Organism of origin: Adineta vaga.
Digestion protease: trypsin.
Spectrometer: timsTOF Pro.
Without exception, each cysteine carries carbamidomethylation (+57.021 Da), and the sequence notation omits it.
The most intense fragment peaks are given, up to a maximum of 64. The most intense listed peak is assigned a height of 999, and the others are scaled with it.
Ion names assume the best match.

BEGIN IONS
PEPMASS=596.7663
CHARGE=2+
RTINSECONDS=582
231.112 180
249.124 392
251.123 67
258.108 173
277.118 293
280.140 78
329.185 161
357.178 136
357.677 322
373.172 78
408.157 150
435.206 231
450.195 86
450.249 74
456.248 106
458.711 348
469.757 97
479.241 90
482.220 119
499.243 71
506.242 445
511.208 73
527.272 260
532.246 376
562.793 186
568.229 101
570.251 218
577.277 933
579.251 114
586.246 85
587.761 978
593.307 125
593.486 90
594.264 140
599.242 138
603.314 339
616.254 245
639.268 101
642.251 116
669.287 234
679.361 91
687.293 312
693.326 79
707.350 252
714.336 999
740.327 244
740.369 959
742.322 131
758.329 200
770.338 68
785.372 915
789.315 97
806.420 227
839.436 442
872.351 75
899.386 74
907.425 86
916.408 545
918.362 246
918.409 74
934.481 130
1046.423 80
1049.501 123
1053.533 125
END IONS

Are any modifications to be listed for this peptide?
No.

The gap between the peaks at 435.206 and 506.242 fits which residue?
The step is 71.036; alanine (A) has residue mass 71.037 and matches it.

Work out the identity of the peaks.
714.336,y6
587.761,precursor-H2O^2+
577.277,y5
785.372,y7
916.408,y8
506.242,y4
249.124,a2
532.246,y9^2+
458.711,y8^2+
357.677,y6^2+
687.293,b6
277.118,b2
918.362,b8
616.254,b5
740.327,b7-H2O
669.287,b6-H2O
435.206,y3
758.329,b7
408.157,b3
450.195,y8-NH3^2+
1046.423,b9
280.140,internal-AHA
899.386,y8-NH3

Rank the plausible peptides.
EFMAHAACQK
ID confidence: near certain, 99%

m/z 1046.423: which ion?
mz=1046.423; ion=b9; description=the first 9 residues (EFMAHAACQ), charge 1+

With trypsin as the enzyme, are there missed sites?
No site was missed.